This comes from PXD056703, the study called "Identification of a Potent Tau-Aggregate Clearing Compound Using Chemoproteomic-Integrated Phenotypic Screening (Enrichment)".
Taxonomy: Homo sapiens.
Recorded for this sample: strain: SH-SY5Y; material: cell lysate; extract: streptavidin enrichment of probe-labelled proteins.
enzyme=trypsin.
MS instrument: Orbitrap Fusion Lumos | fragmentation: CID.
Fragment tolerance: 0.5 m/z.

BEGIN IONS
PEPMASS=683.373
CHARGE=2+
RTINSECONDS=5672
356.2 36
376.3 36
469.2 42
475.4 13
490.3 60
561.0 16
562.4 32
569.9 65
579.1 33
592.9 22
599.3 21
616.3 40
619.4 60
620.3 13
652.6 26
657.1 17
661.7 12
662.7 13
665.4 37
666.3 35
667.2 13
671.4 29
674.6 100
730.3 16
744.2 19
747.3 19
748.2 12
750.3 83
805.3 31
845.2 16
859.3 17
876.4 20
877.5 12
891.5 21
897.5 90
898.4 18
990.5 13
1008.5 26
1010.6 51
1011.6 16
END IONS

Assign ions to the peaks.
376.3 is y1 +K(tmt), 490.3 is y2 +N, 619.4 is y3 +E, 750.3 is y4 +M, 897.5 is y5 +F, 1010.6 is y6 +L, 569.9 is y7^2 +Q, 356.2 is b3 +NLQ, 469.2 is b4 +L, 616.3 is b5 +F, 747.3 is b6 +M, 876.4 is b7 +E, 990.5 is b8 +N, 561.0 is y7-H2O^2, 599.3 is b5-NH3, 730.3 is b6-NH3, 859.3 is b7-NH3, 674.6 is prec-H2O^2, 620.3 is y3 13C, 748.2 is b6 13C, 877.5 is b7 13C, 898.4 is y5 13C, 1011.6 is y6 13C

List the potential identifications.
NLQLFMENK(tmt) (0.99)

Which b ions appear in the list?
b3, b4, b5, b6, b7 and b8.

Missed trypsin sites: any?
No site was missed.

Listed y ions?
y1, y2, y3, y4, y5, y6 and y7.

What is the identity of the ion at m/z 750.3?
m/z 750.3 is y4: the last 4 residues (MENK), charge 1+.